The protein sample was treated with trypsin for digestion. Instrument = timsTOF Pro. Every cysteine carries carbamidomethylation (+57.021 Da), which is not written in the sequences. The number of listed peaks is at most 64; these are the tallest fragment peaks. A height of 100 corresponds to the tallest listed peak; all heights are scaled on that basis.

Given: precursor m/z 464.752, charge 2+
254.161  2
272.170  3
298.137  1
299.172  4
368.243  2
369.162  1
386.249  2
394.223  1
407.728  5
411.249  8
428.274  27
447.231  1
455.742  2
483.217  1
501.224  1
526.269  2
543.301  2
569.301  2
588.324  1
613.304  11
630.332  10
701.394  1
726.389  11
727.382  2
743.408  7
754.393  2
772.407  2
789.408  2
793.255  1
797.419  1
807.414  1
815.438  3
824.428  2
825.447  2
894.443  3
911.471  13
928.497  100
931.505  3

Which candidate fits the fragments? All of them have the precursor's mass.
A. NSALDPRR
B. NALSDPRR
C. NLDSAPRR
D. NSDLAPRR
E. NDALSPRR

Option: B; peptide: NALSDPRR. Matching b and y ions: 5 for A, 8 for B, 4 for C, 4 for D and 4 for E.

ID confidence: near certain
Marked peaks: 428.274 (y3) | 543.301 (y4) | 630.332 (y5) | 743.408 (y6) | 407.728 (y7++) | 299.172 (b3) | 501.224 (b5) | 754.393 (b7) | 411.249 (y3-NH3) | 526.269 (y4-NH3) | 613.304 (y5-NH3) | 726.389 (y6-NH3) | 797.419 (y7-NH3) | 483.217 (b5-H2O) | 455.742 (parent-H2O++) | 928.497 (parent)